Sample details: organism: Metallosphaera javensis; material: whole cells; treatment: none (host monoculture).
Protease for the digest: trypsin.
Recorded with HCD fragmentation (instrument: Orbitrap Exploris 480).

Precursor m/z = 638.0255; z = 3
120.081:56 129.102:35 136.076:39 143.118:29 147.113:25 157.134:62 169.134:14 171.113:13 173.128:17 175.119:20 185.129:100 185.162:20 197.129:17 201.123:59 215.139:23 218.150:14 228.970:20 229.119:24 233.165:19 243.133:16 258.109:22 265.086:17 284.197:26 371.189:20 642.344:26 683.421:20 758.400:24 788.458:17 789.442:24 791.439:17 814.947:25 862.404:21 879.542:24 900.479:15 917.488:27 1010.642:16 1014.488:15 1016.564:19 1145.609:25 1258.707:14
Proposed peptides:
1) IAVLDAALEVEKP(ox)EISAK [0.70]
Observed mass: 1911.055 Da
Labelled peaks: y1 (147.113) | y2 (218.150) | y7 (788.458) | y8 (917.488) | y9 (1016.564) | y10 (1145.609) | y14^2+ (758.400) | y15^2+ (814.947) | b2 (185.129) | b3 (284.197) | y1-H2O (129.102) | y2-NH3 (201.123) | y6-H2O (642.344) | y8-NH3 (900.479) | a2 (157.134) | int(AV-CO) (143.118) | int(AV) (171.113) | int(LE-CO) (215.139) | int(LD) (229.119) | int(LE) (243.133) | int(DAA) (258.109)